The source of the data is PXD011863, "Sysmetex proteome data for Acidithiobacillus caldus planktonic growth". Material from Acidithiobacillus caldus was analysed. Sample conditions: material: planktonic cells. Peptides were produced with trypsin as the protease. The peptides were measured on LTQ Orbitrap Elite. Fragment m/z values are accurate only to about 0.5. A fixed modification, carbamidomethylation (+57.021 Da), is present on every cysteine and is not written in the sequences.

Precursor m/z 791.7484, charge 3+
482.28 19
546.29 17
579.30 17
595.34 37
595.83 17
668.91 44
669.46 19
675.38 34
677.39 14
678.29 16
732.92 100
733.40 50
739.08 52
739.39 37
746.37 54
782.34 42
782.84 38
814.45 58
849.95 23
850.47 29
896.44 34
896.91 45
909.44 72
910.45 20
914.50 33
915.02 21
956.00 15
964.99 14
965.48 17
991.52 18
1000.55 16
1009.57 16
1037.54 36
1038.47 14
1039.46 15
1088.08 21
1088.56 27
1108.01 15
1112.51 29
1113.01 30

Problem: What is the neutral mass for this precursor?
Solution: Applying (m/z − 1.00728) × 3 yields 2372.223 Da.

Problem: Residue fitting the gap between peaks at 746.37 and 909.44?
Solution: For a gap of 163.07, the match is tyrosine (Y), with residue mass 163.06.

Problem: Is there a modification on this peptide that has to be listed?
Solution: No, nothing to report.

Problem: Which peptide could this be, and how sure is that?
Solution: {"VVSAHRTPDLLFQYAETAAQR": 0.99}

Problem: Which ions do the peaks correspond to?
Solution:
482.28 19 b9²⁺
546.29 17 y5
579.30 17 n/a
595.34 37 b11²⁺
595.83 17 n/a
668.91 44 b12²⁺
669.46 19 n/a
675.38 34 y6
677.39 14 n/a
678.29 16 n/a
732.92 100 b13²⁺
733.40 50 n/a
739.08 52 n/a
739.39 37 n/a
746.37 54 y7
782.34 42 n/a
782.84 38 n/a
814.45 58 b14²⁺
849.95 23 b15²⁺
850.47 29 n/a
896.44 34 n/a
896.91 45 n/a
909.44 72 y8
910.45 20 y8 M+1
914.50 33 b16²⁺
915.02 21 n/a
956.00 15 b17-H2O²⁺
964.99 14 n/a
965.48 17 b17²⁺
991.52 18 b18-H2O²⁺
1000.55 16 n/a
1009.57 16 n/a
1037.54 36 y9
1038.47 14 y9 M+1
1039.46 15 n/a
1088.08 21 y19²⁺
1088.56 27 n/a
1108.01 15 n/a
1112.51 29 n/a
1113.01 30 n/a

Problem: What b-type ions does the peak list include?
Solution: b9, b11, b12, b13, b14, b15, b16 and b17.

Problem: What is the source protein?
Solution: N5-carboxyaminoimidazole ribonucleotide mutase (purE, A0A1E7YIJ5), residues 37 to 57.

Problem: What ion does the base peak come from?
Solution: The peak at m/z 732.92 is b13²⁺: the first 13 residues (VVSAHRTPDLLFQ), charge 2+.

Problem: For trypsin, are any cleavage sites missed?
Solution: Missed sites: 1, after R6.